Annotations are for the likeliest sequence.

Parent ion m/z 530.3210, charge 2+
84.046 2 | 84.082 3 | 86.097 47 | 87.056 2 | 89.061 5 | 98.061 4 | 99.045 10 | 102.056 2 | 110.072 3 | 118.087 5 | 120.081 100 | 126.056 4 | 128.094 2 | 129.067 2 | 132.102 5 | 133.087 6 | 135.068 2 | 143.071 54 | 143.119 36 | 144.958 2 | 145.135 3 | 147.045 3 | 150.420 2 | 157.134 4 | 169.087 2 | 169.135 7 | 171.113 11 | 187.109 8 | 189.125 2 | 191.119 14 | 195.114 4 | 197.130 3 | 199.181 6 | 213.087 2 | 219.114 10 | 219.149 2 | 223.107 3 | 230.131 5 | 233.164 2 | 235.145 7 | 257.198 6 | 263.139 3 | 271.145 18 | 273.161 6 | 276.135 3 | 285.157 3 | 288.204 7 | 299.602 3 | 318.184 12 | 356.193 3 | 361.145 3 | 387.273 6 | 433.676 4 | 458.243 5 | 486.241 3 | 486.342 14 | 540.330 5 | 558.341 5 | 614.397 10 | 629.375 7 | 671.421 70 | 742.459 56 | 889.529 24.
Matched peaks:
- 120.081: imm(F)
- 671.421: y6
- 742.459: y7
- 86.097: imm(L/I)
- 143.119: a2
- 889.529: y8
- 486.342: y4
- 191.119: FA-28 internal
- 318.184: b3
- 171.113: b2
- 614.397: y5
- 219.114: FA internal
- 288.204: y2
- 387.273: y3
- 132.102: y1
- 356.193: AGQV internal
- 285.157: GQV internal
- 276.135: FAG internal
- 84.046: imm(Q-17)
- 129.067: AG internal
Proposed peptide: GLFAGQVVRL, near certain, 99%
Theoretical neutral mass: 1058.6237 Da | Error: +3.6 ppm | Intensity explained: 65% | Cleavages seen: 8 of 9

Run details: Material from Homo sapiens was analysed. Recorded for this sample: extract: MHC class I immunoprecipitated peptides. Peptides analyzed as is, no protease digest. Measurements were performed with orbitrap as the instrument.